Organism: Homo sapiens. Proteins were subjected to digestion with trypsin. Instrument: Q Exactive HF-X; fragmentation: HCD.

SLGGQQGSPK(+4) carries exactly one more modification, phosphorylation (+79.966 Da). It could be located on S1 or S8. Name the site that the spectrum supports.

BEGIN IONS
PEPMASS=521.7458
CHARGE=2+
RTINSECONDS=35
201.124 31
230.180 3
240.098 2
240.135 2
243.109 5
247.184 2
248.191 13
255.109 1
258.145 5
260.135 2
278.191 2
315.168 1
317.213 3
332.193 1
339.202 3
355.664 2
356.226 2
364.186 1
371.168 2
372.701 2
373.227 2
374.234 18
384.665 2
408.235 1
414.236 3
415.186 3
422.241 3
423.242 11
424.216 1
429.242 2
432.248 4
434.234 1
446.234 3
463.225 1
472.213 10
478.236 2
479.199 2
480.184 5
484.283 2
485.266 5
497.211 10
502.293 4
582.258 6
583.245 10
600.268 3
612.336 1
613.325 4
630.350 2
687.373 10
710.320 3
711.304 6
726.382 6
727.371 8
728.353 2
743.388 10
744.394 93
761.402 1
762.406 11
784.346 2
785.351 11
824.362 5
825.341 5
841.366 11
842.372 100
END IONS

Looking at b2 at 201.124, y7 at 785.351 and y8 at 842.372, the match is with S8, not with S1. It is on S8, making the peptide SLGGQQGS(ph)PK(+4).

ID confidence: near certain, 99%
Assigned peaks: 248.191 y2, 415.186 y3, 472.213 y4, 600.268 y5, 785.351 y7, 842.372 y8, 478.236 y9^2+, 201.124 b2, 258.145 b3, 315.168 b4, 230.180 y2-18, 317.213 y3-98, 374.234 y4-98, 502.293 y5-98, 582.258 y5-18, 583.245 y5-17, 630.350 y6-98, 710.320 y6-18, 711.304 y6-17, 355.664 y6-18^2+, 687.373 y7-98, 384.665 y7-17^2+, 744.394 y8-98, 824.362 y8-18, 825.341 y8-17, 372.701 y8-98^2+, 429.242 y9-98^2+, 240.135 b3-18, 243.109 internal GGQ, 371.168 internal GGQQ